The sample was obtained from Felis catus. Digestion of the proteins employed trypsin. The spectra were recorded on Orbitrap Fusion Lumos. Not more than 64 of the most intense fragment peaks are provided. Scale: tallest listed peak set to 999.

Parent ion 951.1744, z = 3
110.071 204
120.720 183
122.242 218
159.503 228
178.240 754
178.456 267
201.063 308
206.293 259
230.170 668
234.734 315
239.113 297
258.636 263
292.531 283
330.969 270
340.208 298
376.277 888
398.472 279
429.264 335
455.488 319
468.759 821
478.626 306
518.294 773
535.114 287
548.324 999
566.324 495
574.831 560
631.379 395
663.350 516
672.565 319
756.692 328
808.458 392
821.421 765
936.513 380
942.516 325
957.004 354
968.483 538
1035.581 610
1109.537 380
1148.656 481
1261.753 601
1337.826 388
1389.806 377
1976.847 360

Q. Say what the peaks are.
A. y1 (376.277), y3 (548.324), y4 (663.350), y6 (821.421), y7 (968.483), b2 (429.264), b3 (566.324), b4++ (340.208), b5 (808.458), b6 (936.513), b6++ (468.759), b7 (1035.581), b7++ (518.294), b8 (1148.656), b8++ (574.831), b9 (1261.753), b9++ (631.379), b10 (1389.806), b14++ (942.516), int TH (239.113), imm H (110.071), whole tag (230.170)

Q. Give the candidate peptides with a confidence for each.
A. [+229.1629]-AQHLEQVLLQQQTHFGTN[+0.9840]GDK[+229.1629]
Est. probability: 99%
Other contenders: nothing close

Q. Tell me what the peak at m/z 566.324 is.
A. m/z 566.324 is b3: the first 3 residues (AQH), charge 1+.

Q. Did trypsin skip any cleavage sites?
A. Missed cleavages: none.